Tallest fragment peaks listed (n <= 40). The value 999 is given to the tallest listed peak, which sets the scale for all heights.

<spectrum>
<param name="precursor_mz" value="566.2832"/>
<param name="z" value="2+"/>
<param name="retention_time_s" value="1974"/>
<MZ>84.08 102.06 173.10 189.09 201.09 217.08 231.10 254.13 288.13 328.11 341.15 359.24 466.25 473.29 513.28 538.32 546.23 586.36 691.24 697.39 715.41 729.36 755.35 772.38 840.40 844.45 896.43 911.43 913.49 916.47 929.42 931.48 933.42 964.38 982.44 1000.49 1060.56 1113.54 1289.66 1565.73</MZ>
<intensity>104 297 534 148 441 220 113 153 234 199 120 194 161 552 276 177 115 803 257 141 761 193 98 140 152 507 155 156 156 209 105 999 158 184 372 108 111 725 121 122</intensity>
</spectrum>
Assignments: a2 at 173.10, internal-ES-CO at 189.09, b2 at 201.09, internal-ES at 217.08, y3 at 359.24, y8++ at 466.25, y4 at 473.29, internal-ELNR at 513.28, y5 at 586.36, y6-H2O at 697.39, y6 at 715.41, y7 at 844.45, b8-H2O at 911.43, y8-H2O at 913.49, b8 at 929.42, y8 at 931.48, b9 at 1000.49
Proposed peptide: AESEELNRAL
Confidence in the match: strong
Chemical formula: C46H78N14O19 | Error: -4.3 ppm | Intensity explained: 58% | Protein: Mediator of RNA polymerase II transcription subunit 23 (MED23, Q9ULK4) | Organism: Homo sapiens | Observed mass: 1130.552 Da

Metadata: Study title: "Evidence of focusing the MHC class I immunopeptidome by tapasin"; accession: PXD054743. Species sampled: Homo sapiens. The study asks whether the peptide-editing chaperone tapasin focuses the MHC class I peptide repertoire toward high-affinity ligands. MHC class I peptides were eluted from 721.220 cells engineered to express tapasin and one of three closely related allomorphs: HLA-B*44:02 (tapasin dependent), HLA-B*44:05 (tapasin independent) or HLA-B*44:05 W147A (tapasin dependent). The peptides of each line were fractionated into pools and analysed by mass spectrometry. Sample conditions: strain: LCL 721.220; material: B-lymphoblast cell line; genotype: HLA-B*44:05 with tapasin; extract: MHC class I immunoaffinity purified peptides, acid eluted; fraction: 1. Enzyme field: none; sample not digested. The data come from TripleTOF 5600.